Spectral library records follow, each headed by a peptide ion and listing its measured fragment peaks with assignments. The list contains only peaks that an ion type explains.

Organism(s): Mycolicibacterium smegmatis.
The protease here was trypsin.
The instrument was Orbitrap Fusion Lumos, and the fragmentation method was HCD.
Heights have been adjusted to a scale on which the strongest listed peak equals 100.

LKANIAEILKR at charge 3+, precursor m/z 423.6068
peak_mz 729.458; i 100.00; ann y6
peak_mz 658.421; i 57.04; ann y5
peak_mz 186.087; i 56.50; ann internal AN
peak_mz 529.379; i 52.46; ann y4
peak_mz 175.118; i 40.38; ann y1
peak_mz 416.295; i 38.88; ann y3
peak_mz 514.315; i 36.96; ann y9++
peak_mz 842.544; i 30.96; ann y7
peak_mz 478.794; i 24.04; ann y8++
peak_mz 200.138; i 23.65; ann y3-NH3++
peak_mz 421.776; i 22.77; ann y7++
peak_mz 303.213; i 20.92; ann y2
peak_mz 385.910; i 19.39; ann y10+++
peak_mz 505.799; i 18.68; ann y9-NH3++
peak_mz 365.234; i 18.02; ann y6++
peak_mz 265.195; i 16.07; ann y4++
Posterior probability: 0.99

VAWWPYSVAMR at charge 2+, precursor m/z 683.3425
peak_mz 823.409; i 100.00; ann y7
peak_mz 159.091; i 50.49; ann immonium W
peak_mz 357.191; i 25.88; ann b3
peak_mz 1009.487; i 15.54; ann y8
peak_mz 345.169; i 10.82; ann internal WW-CO
peak_mz 726.354; i 6.18; ann y6
peak_mz 373.166; i 4.91; ann internal WW
peak_mz 543.270; i 4.90; ann b4
peak_mz 563.294; i 4.66; ann y5
peak_mz 505.246; i 4.48; ann y8++
peak_mz 258.122; i 4.26; ann internal AW
peak_mz 515.274; i 3.77; ann a4
peak_mz 412.209; i 3.67; ann y7++
peak_mz 171.112; i 3.54; ann b2
peak_mz 175.118; i 3.54; ann y1
peak_mz 805.398; i 3.38; ann y7-H2O
Posterior probability: 0.99

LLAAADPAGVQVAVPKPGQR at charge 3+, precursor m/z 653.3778
peak_mz 702.406; i 100.00; ann y14++
peak_mz 866.476; i 42.36; ann y18++
peak_mz 682.396; i 41.28; ann y6
peak_mz 199.179; i 39.26; ann a2
peak_mz 227.174; i 26.00; ann b2
peak_mz 457.250; i 22.36; ann y4
peak_mz 852.498; i 20.96; ann y8
peak_mz 951.565; i 17.70; ann y9
peak_mz 760.419; i 17.11; ann y15++ iso1
peak_mz 1079.632; i 16.78; ann y10
peak_mz 759.919; i 15.99; ann y15++
peak_mz 795.439; i 15.71; ann y16++
peak_mz 831.457; i 15.22; ann y17++ iso1
peak_mz 298.212; i 14.73; ann b3
peak_mz 830.953; i 13.22; ann y17++
peak_mz 214.116; i 9.78; ann internal AAA
Posterior probability: 0.99